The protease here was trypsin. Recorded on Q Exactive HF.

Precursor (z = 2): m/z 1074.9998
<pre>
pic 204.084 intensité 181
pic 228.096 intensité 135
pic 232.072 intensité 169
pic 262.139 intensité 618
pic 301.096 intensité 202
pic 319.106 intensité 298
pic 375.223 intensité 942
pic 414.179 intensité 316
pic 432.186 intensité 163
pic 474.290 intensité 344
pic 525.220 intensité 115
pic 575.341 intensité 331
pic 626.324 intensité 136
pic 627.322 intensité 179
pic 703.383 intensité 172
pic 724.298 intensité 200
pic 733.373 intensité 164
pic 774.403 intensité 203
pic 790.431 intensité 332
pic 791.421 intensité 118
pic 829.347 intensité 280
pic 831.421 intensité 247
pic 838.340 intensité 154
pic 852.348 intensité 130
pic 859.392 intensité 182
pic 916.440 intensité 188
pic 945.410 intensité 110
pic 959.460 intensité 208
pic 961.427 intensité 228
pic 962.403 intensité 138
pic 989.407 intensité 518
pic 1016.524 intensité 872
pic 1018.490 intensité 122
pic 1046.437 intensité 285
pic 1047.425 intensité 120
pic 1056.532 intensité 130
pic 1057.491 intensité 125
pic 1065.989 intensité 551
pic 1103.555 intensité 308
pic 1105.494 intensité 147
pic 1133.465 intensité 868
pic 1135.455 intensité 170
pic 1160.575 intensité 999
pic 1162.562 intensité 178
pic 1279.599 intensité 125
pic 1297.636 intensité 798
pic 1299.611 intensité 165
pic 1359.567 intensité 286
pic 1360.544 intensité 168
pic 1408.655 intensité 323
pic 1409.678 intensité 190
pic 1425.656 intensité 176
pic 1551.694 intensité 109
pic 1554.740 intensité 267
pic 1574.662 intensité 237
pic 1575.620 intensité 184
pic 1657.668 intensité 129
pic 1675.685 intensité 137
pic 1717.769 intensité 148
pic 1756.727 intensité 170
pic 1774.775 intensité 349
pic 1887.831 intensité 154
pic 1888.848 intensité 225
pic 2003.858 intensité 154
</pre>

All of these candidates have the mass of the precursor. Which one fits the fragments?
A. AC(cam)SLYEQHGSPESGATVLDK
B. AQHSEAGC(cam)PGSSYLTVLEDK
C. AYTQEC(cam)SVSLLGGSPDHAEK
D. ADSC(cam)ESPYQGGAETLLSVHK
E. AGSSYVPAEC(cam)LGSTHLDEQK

Candidate A.

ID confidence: 99%
Interpreted peaks: 232.072: b2 | 262.139: y2 | 301.096: b3-H2O | 319.106: b3 | 375.223: y3 | 414.179: b4-H2O | 432.186: b4 | 474.290: y4 | 575.341: y5 | 724.298: b6 | 790.431: y8 | 829.347: b16-H2O 2+ | 838.340: b16 2+ | 852.348: b7 | 859.392: y16 2+ | 959.460: y18 2+ | 989.407: b8 | 1016.524: y10 | 1046.437: b9 | 1065.989: precursor-H2O 2+ | 1103.555: y11 | 1133.465: b10 | 1160.575: y12 | 1297.636: y13 | 1359.567: b12 | 1408.655: y14-NH3 | 1554.740: y15 | 1574.662: b15 | 1657.668: b16-H2O | 1675.685: b16 | 1717.769: y16 | 1756.727: b17-H2O | 1774.775: b17 | 1887.831: b18 | 1888.848: b18 iso1